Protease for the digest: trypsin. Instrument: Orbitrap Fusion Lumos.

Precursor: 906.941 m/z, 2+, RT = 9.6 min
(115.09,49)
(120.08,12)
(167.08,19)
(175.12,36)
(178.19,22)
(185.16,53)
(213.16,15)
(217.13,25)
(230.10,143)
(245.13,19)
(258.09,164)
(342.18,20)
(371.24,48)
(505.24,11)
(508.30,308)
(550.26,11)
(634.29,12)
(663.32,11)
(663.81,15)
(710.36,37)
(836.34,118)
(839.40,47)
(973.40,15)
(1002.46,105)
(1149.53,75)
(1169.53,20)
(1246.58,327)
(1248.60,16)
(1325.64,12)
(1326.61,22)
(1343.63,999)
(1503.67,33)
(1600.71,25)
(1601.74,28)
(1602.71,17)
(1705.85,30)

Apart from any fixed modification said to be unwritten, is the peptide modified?
Yes. Modification(s): carbamidomethylation on C4.

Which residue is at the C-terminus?
Arginine, symbol R.

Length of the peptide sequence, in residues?
15 residues.

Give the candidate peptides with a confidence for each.
- VIPC[Carbamidomethyl]PPFYESDHPVR (confidence 0.99)

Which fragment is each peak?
[(120.08, "F immonium"), (175.12, "y1"), (185.16, "a2"), (213.16, "b2"), (217.13, "int(PF-CO)"), (230.10, "int(PC[Carbamidomethyl]-CO)"), (245.13, "int(PF)"), (258.09, "int(PC[Carbamidomethyl])"), (342.18, "int(PPF)"), (371.24, "y3"), (505.24, "int(PPFY)"), (508.30, "y4"), (634.29, "int(PPFYE)"), (663.32, "y11-H2O 2+"), (663.81, "y11-NH3 2+"), (710.36, "y6"), (839.40, "y7"), (1002.46, "y8"), (1149.53, "y9"), (1246.58, "y10"), (1326.61, "y11-NH3"), (1343.63, "y11"), (1503.67, "y12"), (1600.71, "y13")]

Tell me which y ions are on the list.
y1, y3, y4, y6, y7, y8, y9, y10, y11, y12 and y13.

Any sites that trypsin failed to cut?
No, none.

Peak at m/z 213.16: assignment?
m/z 213.16 is b2: the first 2 residues (VI), charge 1+.

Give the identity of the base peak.
m/z 1343.63 corresponds to y11, i.e. the last 11 residues (PPFYESDHPVR), charge 1+.